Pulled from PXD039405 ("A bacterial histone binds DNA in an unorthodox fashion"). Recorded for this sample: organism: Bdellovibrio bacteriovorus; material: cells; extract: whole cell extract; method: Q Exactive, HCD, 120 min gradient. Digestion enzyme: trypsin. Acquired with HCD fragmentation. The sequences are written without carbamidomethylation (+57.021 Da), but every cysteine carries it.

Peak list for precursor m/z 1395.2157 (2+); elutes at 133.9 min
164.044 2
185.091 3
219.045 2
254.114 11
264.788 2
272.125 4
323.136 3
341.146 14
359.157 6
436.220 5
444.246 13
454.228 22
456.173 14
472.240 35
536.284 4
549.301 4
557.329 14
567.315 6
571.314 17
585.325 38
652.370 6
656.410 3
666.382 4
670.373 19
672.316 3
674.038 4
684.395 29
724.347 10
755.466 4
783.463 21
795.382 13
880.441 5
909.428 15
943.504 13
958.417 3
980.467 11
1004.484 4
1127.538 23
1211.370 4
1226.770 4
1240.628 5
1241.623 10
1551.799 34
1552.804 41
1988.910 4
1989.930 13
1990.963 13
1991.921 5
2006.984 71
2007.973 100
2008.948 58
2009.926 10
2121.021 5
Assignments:
536.284 y4
724.347 y6
795.382 y7
909.428 y8
980.467 y9
1127.538 y10
1240.628 y11
1551.799 y14
2006.984 y18
670.373 b7
783.463 b8
1989.930 y18-NH3
652.370 b7-H2O
755.466 a8
254.114 int(PSS-H2O)
272.125 int(PSS)
323.136 int(PEN-H2O)
341.146 int(PEN)
359.157 int(PSSS)
454.228 int(IPEN)
456.173 int(PEND)
472.240 int(PSSSL)
585.325 int(PSSSLI)
1552.804 y14 isotope
2007.973 y18 isotope
Best candidate: VVPSSSLIPENDPTLLFANAGMNQFK (0.90)
Modified residues: none; Chemical formula: C125H197N31O39S; Precursor error: +2.3 ppm; Matched intensity: 68%; Backbone bonds with an ion: 10 of 25; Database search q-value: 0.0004; Species: Bdellovibrio bacteriovorus